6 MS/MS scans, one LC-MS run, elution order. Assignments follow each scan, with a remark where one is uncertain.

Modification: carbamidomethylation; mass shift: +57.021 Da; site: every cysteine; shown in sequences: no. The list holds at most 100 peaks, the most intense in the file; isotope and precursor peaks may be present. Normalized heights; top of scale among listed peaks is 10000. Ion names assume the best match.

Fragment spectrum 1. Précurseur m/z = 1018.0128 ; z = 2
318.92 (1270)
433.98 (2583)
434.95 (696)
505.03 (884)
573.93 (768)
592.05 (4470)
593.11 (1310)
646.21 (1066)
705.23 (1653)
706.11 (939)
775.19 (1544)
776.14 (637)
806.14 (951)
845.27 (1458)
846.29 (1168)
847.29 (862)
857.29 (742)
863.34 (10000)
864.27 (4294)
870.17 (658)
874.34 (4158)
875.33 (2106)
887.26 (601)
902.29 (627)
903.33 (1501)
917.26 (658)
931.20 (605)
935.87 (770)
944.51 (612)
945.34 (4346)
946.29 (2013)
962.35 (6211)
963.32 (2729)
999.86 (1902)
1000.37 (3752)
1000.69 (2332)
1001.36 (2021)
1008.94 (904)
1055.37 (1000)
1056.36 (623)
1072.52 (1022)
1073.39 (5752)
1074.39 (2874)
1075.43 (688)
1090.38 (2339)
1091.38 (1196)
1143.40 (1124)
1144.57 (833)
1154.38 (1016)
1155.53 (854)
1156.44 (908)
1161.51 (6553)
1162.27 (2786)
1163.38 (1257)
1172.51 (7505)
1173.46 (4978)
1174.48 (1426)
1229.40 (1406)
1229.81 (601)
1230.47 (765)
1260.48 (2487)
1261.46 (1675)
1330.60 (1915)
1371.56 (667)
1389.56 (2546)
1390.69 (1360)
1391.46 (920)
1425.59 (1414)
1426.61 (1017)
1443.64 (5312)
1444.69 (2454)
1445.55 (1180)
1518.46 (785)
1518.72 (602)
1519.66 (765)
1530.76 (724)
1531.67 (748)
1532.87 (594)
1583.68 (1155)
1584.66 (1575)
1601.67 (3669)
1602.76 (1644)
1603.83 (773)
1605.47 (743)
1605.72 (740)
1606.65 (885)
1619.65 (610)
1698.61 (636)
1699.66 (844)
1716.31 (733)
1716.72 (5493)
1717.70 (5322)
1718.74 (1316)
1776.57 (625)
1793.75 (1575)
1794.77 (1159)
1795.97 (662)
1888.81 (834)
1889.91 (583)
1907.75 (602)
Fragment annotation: y3 = 318.92; y4 = 433.98; y5 = 505.03; y6 = 592.05; y7 = 705.23; y8 = 806.14; y9 = 863.34; y10 = 962.35; y11 = 1090.38; y12 = 1161.51; y13 = 1260.48; y14 = 1389.56; y15 = 1518.46; y16 = 1605.47; y18 = 1793.75; b6 = 646.21; b7 = 775.19; b8 = 874.34; b9 = 945.34; b10 = 1073.39; b11 = 1172.51; b12 = 1229.40; b13 = 1330.60; b14 = 1443.64; b15 = 1530.76; b16 = 1601.67; b17 = 1716.72; b19 = 1888.81; y9-H2O = 845.27; y12-H2O = 1143.40; y14-H2O = 1371.56; b8-NH3 = 857.29; b10-H2O = 1055.37; b11-H2O = 1154.38; b14-H2O = 1425.59; b16-H2O = 1583.68; b16-NH3 = 1584.66; b17-H2O = 1698.61; b17-NH3 = 1699.66; a9 = 917.26; prec-H2O++ = 1008.94; y4 M+1 = 434.95; y6 M+1 = 593.11; y7 M+1 = 706.11; b7 M+1 = 776.14; y9 M+1 = 864.27; b8 M+1 = 875.33; b9 M+1 = 946.29; y10 M+1 = 963.32; b10 M+1 = 1074.39; y11 M+1 = 1091.38; y12-H2O M+1 = 1144.57; b11-H2O M+1 = 1155.53; b11 M+1 = 1173.46; y13 M+1 = 1261.46; y14 M+1 = 1390.69; b14 M+1 = 1444.69; b15 M+1 = 1531.67; b16 M+1 = 1602.76; b17 M+1 = 1717.70; y18 M+1 = 1794.77; b19 M+1 = 1889.91
ID: KISTSEEVAQVGTISAN[+0.9840]GDK
P(correct): 98%
Matched intensity: 78% | Measured neutral mass: 2034.011 Da

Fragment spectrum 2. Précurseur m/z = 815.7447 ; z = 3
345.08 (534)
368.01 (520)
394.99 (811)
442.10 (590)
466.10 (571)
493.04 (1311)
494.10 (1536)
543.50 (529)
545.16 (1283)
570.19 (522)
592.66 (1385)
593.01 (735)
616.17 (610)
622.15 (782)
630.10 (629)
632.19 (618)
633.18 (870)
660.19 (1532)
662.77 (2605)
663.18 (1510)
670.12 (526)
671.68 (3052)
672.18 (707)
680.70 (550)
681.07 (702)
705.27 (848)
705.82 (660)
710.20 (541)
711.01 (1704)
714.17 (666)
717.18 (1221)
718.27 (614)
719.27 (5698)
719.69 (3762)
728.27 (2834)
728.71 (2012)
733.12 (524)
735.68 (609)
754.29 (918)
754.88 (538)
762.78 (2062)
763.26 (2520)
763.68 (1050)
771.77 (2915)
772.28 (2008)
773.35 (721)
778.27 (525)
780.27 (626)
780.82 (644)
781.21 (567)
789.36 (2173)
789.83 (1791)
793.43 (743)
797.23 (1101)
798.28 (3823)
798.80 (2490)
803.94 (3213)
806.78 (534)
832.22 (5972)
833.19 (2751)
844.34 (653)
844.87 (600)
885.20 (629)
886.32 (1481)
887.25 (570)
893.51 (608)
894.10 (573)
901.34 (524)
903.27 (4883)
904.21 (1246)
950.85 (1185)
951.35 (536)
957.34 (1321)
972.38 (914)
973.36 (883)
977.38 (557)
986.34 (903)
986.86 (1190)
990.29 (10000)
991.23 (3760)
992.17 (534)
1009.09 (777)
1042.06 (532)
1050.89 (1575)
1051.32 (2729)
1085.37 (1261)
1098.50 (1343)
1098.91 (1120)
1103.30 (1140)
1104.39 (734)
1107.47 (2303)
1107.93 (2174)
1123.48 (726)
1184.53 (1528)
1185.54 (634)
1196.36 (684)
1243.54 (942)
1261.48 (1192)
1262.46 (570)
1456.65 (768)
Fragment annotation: y3 = 345.08; y5 = 545.16; y6 = 660.19; y7 = 717.18; y8 = 832.22; y9 = 903.27; y10 = 990.29; y11 = 1103.30; y13 = 1261.48; y14++ = 680.70; y16++ = 780.27; y18++ = 901.34; b8 = 886.32; b9 = 957.34; b11 = 1184.53; b11++ = 592.66; b13++ = 671.68; b14++ = 728.27; b18++ = 893.51; b19++ = 950.85; b20++ = 986.86; b21++ = 1051.32; b22++ = 1107.47; y10-H2O = 972.38; b13-H2O++ = 662.77; b14-H2O++ = 719.27; b15-H2O++ = 762.78; b16-H2O++ = 798.28; b22-H2O++ = 1098.50; b10 or y11-H2O = 1085.37; y7 M+1 = 718.27; y8 M+1 = 833.19; b8 M+1 = 887.25; y9 M+1 = 904.21; y10 M+1 = 991.23; y11 M+1 = 1104.39; b11 M+1 = 1185.54; y13 M+1 = 1262.46
ID: KISNNSEIAQVGTISAN[+0.9840]GDAEIGR
P(correct): 98%
Matched intensity: 54% | Measured neutral mass: 2444.212 Da

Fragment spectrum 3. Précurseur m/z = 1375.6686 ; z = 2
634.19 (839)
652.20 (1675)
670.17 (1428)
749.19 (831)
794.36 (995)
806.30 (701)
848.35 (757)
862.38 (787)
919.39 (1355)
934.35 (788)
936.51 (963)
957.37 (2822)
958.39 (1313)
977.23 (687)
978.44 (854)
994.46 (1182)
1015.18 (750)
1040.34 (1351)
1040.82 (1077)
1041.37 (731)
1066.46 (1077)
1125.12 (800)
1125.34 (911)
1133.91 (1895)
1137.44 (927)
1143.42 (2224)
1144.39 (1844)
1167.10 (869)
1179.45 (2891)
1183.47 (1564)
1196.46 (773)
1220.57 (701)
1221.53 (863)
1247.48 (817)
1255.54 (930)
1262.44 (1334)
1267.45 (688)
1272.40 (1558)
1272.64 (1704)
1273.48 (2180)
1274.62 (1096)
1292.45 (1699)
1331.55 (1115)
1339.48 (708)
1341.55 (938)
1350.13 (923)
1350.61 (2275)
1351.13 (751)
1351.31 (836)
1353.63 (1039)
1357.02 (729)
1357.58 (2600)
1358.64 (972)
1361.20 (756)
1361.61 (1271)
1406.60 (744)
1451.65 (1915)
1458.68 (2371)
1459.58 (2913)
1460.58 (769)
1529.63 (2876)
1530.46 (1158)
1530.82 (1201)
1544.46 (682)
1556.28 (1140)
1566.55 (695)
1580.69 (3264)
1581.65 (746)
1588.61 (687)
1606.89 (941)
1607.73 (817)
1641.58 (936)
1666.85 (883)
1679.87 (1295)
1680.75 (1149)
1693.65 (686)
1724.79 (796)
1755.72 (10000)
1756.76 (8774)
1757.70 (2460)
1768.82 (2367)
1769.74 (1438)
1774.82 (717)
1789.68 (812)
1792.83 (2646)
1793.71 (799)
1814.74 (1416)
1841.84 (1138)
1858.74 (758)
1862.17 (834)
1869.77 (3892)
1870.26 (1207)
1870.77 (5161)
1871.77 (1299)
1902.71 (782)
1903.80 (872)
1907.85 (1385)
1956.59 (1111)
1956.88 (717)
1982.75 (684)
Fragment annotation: y7 = 794.36; y8 = 957.37; y9 = 1143.42; y10 = 1272.64; y11 = 1458.68; y12 = 1529.63; y14 = 1755.72; y15 = 1870.77; y19++ = 1133.91; y20++ = 1183.47; b7 = 670.17; b12 = 1221.53; b13 = 1292.45; b17 = 1956.88; b7-H2O = 652.20; b9-H2O = 862.38; b10-NH3 = 978.44; y8 M+1 = 958.39; y9 M+1 = 1144.39; y12 M+1 = 1530.46; y14 M+1 = 1756.76; y15 M+1 = 1871.77
ID: LLGTVGEPIN[+0.9840]PEAWEWYYNVVGDK
P(correct): 50%
Close rivals: LLGTVGEPINPEAWEWYYN[+0.9840]VVGDK - 25%; another sequence or form - 25%
The fragments leave the site open.
Measured neutral mass: 2749.323 Da

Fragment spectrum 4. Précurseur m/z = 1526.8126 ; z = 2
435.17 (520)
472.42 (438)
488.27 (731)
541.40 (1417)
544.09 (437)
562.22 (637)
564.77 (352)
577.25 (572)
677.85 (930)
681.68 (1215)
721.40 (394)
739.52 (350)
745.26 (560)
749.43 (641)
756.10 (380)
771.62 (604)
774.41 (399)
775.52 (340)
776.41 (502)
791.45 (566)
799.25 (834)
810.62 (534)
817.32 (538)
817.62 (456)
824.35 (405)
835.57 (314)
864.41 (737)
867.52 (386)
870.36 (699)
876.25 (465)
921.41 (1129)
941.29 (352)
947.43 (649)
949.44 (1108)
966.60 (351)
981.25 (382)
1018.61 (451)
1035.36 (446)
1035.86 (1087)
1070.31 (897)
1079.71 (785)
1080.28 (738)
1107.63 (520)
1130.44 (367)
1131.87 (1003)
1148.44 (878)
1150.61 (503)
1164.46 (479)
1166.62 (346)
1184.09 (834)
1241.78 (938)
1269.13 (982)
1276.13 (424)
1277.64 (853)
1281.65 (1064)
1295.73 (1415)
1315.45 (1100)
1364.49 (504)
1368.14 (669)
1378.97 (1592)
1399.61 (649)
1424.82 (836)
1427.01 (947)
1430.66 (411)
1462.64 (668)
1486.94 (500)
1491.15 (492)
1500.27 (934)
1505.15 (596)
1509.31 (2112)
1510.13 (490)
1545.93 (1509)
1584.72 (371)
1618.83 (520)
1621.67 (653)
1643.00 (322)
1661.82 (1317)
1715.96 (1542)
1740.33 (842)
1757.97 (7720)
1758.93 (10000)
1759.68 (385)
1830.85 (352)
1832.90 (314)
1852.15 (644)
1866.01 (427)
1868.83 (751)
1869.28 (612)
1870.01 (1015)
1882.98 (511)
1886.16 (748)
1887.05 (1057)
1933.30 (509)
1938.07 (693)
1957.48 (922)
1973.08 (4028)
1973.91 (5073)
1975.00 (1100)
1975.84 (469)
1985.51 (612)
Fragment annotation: y4 = 488.27; y7 = 817.62; y14 = 1545.93; y16 = 1757.97; y17 = 1886.16; y18 = 1973.08; b9 = 966.60; b10 = 1079.71; b11 = 1166.62; y11-NH3 = 1241.78; y15-H2O = 1643.00; b8-H2O = 835.57; b9-NH3 = 949.44; b12-NH3 or y23++ = 1277.64; y16 M+1 = 1758.93; y17 M+1 = 1887.05; y18 M+1 = 1973.91
ID: LGVDLQNLLISQPDTGEQALEITDTLVR as its M+1 isotope
P(correct): 55%
Close rivals: LGVDLQNLLISQ[+0.9840]PDTGEQALEITDTLVR - 10%; another sequence or form - 35%
The extra dalton could be deamidation or an isotope peak.
Measured neutral mass: 3051.611 Da (M+1 peak)

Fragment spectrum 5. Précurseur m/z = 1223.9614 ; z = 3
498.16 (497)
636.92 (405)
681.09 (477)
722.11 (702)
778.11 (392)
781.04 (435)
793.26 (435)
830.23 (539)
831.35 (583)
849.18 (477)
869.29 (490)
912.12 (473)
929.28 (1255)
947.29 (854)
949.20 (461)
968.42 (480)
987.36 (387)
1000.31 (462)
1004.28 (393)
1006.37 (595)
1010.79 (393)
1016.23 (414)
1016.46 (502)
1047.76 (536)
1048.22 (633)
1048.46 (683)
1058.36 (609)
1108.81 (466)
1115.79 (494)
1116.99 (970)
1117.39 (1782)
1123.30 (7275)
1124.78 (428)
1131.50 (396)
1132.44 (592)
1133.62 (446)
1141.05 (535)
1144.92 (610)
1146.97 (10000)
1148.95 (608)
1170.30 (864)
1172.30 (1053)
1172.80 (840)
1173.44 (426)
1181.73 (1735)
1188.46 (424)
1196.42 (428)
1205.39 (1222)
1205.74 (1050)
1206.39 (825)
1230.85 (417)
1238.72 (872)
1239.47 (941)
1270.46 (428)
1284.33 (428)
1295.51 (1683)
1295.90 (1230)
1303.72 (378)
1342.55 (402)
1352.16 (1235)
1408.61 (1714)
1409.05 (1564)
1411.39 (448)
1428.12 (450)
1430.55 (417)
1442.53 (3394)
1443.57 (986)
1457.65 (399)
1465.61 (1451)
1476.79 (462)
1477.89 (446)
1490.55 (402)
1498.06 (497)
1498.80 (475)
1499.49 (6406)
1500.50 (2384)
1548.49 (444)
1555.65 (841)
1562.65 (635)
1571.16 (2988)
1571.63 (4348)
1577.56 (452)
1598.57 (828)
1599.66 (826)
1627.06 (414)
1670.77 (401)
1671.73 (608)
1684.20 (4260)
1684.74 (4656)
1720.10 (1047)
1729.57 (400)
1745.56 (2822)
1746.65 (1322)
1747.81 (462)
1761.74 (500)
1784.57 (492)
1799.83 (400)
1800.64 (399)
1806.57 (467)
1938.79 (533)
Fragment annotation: y9 = 1131.50; y12 = 1442.53; y13 = 1555.65; y14 = 1670.77; y19++ = 1117.39; y20++ = 1181.73; y21++ = 1239.47; y22++ = 1295.51; y23++ = 1352.16; y24++ = 1409.05; y25++ = 1465.61; y27++ = 1571.63; y29++ = 1684.74; y29+++ = 1123.30; y30++ = 1720.10; y30+++ = 1146.97; b27++ = 1548.49; y20-H2O++ = 1172.80; y12 M+1 = 1443.57
ID: VMAPEPDILLLDEPTNHLDLPTIEWLEGELQK as its M+1 isotope
P(correct): 90%
Close rivals: VMAPEPDILLLDEPTN[+0.9840]HLDLPTIEWLEGELQK - 5%
The extra dalton could be deamidation or an isotope peak.
Matched intensity: 41% | Measured neutral mass: 3668.862 Da (M+1 peak)

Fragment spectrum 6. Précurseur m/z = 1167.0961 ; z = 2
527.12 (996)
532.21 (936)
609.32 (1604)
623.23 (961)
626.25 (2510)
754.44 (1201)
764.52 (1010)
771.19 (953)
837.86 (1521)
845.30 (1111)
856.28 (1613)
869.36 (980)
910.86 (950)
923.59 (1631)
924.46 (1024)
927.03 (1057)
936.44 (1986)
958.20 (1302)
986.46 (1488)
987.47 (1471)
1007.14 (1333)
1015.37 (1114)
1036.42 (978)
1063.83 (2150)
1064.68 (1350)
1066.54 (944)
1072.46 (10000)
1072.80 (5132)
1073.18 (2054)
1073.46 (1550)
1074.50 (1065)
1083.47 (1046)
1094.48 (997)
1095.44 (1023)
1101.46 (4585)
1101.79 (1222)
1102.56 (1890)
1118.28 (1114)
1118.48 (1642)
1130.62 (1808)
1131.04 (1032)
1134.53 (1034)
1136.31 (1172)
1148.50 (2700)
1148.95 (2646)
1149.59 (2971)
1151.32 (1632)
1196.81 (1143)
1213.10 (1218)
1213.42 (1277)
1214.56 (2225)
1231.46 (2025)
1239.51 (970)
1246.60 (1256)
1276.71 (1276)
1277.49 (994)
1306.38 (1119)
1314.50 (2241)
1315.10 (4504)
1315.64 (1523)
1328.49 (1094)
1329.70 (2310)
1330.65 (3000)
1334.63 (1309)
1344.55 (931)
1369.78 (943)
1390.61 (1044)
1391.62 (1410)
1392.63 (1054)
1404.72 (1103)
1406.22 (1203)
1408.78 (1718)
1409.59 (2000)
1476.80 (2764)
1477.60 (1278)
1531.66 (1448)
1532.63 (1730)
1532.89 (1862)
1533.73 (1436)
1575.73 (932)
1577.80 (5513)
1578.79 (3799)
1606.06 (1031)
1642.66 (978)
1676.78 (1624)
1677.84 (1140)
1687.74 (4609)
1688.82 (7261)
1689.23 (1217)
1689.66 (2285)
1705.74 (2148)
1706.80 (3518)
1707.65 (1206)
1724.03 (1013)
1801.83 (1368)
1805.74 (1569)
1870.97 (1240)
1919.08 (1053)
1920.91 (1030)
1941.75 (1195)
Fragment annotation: y5 = 532.21; y11 = 1101.46; y13 = 1329.70; y14 = 1476.80; y15 = 1577.80; y16 = 1676.78; y17 = 1805.74; y18 = 1919.08; y20++ = 1072.46; b5 = 527.12; b8 = 856.28; b10 = 1118.48; b11 = 1231.46; b14 = 1531.66; b12-H2O = 1328.49; y10 or b9-NH3 = 986.46; y12 or b11-NH3 = 1214.56; y14 M+1 = 1477.60; y15 M+1 = 1578.79; y16 M+1 = 1677.84
ID: GMPQIEVTFDIDANGIVQVSAK as its M+1 isotope
P(correct): 98%
Matched intensity: 27% | Measured neutral mass: 2332.178 Da (M+1 peak)

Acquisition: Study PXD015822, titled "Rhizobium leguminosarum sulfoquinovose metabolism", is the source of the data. The sample material stems from Rhizobium cf. leguminosarum. Conditions of this sample: material: whole cell lysate; treatment: sulfoquinovose. Digested with trypsin. MS2 spectra: CID, acquired on LTQ Orbitrap Elite. Fragment masses are of low resolution, good to about 0.5 m/z.